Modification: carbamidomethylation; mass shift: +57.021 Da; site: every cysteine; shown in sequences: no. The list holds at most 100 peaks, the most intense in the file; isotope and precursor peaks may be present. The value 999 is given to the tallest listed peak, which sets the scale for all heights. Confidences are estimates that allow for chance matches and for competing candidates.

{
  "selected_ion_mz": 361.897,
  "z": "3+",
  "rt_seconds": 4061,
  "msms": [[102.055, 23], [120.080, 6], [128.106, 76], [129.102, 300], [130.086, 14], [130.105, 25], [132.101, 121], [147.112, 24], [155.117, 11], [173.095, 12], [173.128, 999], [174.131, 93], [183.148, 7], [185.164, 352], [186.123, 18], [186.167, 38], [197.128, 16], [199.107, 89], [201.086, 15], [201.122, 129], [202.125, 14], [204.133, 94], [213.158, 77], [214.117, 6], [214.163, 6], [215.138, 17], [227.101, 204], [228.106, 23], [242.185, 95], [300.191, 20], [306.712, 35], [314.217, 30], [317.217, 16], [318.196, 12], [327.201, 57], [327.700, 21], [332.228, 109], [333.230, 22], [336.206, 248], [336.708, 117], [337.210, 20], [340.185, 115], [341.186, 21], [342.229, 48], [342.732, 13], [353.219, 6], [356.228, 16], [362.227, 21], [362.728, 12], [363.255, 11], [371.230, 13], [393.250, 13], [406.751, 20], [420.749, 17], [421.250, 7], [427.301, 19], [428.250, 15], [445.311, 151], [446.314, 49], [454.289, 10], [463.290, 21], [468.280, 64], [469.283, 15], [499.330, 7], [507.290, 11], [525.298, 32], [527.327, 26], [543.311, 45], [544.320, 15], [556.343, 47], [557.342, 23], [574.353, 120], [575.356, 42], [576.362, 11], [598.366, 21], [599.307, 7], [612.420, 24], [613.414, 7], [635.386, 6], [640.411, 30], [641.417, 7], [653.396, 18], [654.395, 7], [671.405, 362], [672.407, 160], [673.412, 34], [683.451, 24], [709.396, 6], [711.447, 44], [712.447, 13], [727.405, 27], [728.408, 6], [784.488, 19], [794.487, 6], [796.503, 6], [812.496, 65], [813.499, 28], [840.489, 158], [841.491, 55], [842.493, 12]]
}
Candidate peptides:
* SLVLPELKGK - 99%
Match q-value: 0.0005
Source protein: Glyceraldehyde-3-phosphate dehydrogenase 1 (gapA, P09124)
Residues: 217-226
Taxon: Bacillus subtilis
Observed mass: 1082.669 Da
Residues the ladder does not order: S1-L2
Peaks accounted for: 173.128 [a(2)+], 671.405 [y(6)+], 185.164 [internal LV-CO], 129.102 [y(1)-H2O+], 336.206 [y(6)++], 227.101 [internal PE], 672.407 [y(6)+ iso1], 445.311 [y(4)+], 201.122 [b(2)+], 574.353 [y(5)+], 336.708 [y(6)++ iso1], 340.185 [internal LPE], 332.228 [y(3)+], 242.185 [internal LK], 204.133 [y(2)+], 174.131 [a(2)+ iso1], 199.107 [internal PE-CO], 213.158 [internal LV], 468.280 [internal PELK], 327.201 [y(6)-H2O++], 446.314 [y(4)+ iso1], 556.343 [y(5)-H2O+], 575.356 [y(5)+ iso1], 186.167 [internal LV-CO iso1], 673.412 [y(6)+ iso2], 525.298 [internal PELKG], 314.217 [y(3)-H2O+], 130.105 [y(1)-H2O+ iso1], 147.112 [y(1)+], 228.106 [internal PE iso1], 102.055 [immonium E], 557.342 [y(5)-H2O+ iso1], 333.230 [y(3)+ iso1], 327.700 [y(6)-H2O++ iso1], 341.186 [internal LPE iso1], 300.191 [b(3)+], 337.210 [y(6)++ iso2], 784.488 [y(7)+], 427.301 [y(4)-H2O+], 186.123 [y(2)-H2O+], 653.396 [y(6)-H2O+], 428.250 [internal ELKG], 469.283 [internal PELK iso1], 202.125 [b(2)+ iso1], 130.086 [y(1)-NH3+], 371.230 [internal ELK], 576.362 [y(5)+ iso2], 654.395 [y(6)-H2O+ iso1], 353.219 [internal ELK-H2O], 214.163 [internal LV iso1]

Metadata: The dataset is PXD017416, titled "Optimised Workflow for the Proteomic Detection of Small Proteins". Sample source (organism): Bacillus subtilis subsp. subtilis str. 168. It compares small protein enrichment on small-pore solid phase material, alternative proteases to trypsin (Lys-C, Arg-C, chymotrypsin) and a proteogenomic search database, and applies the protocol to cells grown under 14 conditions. Recorded for this sample: strain: 168 trp+; material: cells (intracellular proteins); extract: Lys-C digest; method: Q Exactive, HCD. The proteins underwent trypsin digestion. MS/MS fragmentation: HCD.